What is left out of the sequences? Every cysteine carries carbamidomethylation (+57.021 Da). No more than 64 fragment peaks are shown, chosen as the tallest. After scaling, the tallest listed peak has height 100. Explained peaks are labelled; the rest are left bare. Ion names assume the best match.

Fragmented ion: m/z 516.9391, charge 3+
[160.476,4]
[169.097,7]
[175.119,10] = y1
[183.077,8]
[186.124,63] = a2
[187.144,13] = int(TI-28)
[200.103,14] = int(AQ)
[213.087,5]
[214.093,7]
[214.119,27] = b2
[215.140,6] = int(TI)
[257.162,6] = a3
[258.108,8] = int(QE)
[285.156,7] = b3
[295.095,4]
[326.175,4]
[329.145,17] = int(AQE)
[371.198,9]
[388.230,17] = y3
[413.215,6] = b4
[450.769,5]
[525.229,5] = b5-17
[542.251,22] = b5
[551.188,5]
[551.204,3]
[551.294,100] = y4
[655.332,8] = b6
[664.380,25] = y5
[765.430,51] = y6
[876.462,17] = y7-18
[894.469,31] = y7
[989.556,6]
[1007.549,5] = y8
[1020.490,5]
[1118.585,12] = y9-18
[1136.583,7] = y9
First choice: NVAQEIETIYNVR
How sure: confident
Chemical formula: C67H109N19O23
Error: +0.7 ppm
Backbone bonds with an ion: 10 of 12

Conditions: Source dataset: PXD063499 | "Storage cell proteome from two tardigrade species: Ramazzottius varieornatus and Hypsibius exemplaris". Species listed for the study: Ramazzottius varieornatus and Hypsibius exemplaris. Conditions of this sample: material: storage cells; treatment: starved 48 h. Proteins were cut into peptides with trypsin. These are HCD spectra acquired on Orbitrap Exploris 480.